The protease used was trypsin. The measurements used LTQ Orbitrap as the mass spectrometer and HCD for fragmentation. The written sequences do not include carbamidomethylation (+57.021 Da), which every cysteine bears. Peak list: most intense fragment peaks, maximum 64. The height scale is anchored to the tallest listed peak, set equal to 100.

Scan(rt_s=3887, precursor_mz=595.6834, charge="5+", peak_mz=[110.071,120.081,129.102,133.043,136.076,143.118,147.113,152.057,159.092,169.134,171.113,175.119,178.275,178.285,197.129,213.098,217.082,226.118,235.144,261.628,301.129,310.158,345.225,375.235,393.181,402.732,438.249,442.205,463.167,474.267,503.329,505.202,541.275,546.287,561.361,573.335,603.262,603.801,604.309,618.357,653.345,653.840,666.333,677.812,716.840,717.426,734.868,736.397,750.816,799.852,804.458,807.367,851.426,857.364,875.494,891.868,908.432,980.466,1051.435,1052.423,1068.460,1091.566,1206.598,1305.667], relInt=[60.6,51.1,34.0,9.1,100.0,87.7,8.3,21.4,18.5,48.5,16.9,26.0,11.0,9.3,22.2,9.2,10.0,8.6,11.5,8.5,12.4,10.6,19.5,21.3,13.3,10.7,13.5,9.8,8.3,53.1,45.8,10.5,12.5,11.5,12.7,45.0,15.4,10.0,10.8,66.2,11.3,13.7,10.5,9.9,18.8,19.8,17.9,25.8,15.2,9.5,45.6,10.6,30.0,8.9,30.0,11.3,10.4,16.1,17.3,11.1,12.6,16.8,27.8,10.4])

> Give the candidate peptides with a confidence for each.
GIPVMGHSEGICHMYVDSEASVDKVTR [almost certain, 99%]

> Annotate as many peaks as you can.
110.071 H immonium, 133.043 C(cam) immonium, 136.076 Y immonium, 143.118 a2+, 169.134 int(PV-CO), 171.113 b2+, 175.119 y1+, 197.129 int(PV), 217.082 int(SE), 375.235 y3+, 402.732 y7++, 438.249 y8++, 503.329 y4+, 546.287 y10++, 603.801 y11++, 604.309 y11++ isotope, 618.357 y5+, 717.426 y6+, 734.868 y13++, 804.458 y7+, 807.367 y21+++, 875.494 y8+, 908.432 b9+, 1091.566 y10+, 1206.598 y11+, 1305.667 y12+